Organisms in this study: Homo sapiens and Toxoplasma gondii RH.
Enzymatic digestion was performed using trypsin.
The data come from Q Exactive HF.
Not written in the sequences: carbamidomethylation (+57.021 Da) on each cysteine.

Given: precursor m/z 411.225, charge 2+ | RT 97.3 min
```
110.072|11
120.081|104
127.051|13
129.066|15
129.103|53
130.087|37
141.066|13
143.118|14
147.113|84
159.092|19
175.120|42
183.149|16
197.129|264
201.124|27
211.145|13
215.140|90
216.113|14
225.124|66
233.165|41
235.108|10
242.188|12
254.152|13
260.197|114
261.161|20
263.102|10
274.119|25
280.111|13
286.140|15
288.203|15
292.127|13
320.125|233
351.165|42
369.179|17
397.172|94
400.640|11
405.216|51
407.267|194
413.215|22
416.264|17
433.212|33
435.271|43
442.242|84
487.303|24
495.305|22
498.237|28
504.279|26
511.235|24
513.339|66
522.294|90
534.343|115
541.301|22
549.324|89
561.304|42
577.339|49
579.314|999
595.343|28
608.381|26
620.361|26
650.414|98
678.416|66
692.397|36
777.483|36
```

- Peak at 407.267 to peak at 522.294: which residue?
  The residue mass of aspartate (D) is 115.027, which matches the gap of 115.027.

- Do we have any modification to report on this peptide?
  No modifications to list.

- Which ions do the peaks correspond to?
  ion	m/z
y1 +K	147.113
y2 +L	260.197
y3 +F	407.267
y4 +D	522.294
y5 +G	579.314
y6 +L	692.397
y1-H2O	129.103
y1-NH3	130.087
y2-H2O	242.188
y4-H2O	504.279
y5-H2O	561.304
b2-H2O	225.124
b4-H2O	397.172
a2	215.140
int(FL-CO)	233.165
int(DF-CO)	235.108
int(FL)	261.161
int(DF)	263.102
int(LGD)	286.140
int(GDF)	320.125
int(LGDF)	433.212
F immonium	120.081

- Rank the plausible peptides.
  ELGDFLK, almost certain, 99%

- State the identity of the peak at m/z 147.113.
  You are looking at y1 at m/z 147.113, which corresponds to the last residue (K), charge 1+.

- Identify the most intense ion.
  m/z 579.314 is labelled y5, which refers to the last 5 residues (GDFLK), charge 1+.

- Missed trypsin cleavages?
  Zero.

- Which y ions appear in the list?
  y1, y2, y3, y4, y5 and y6.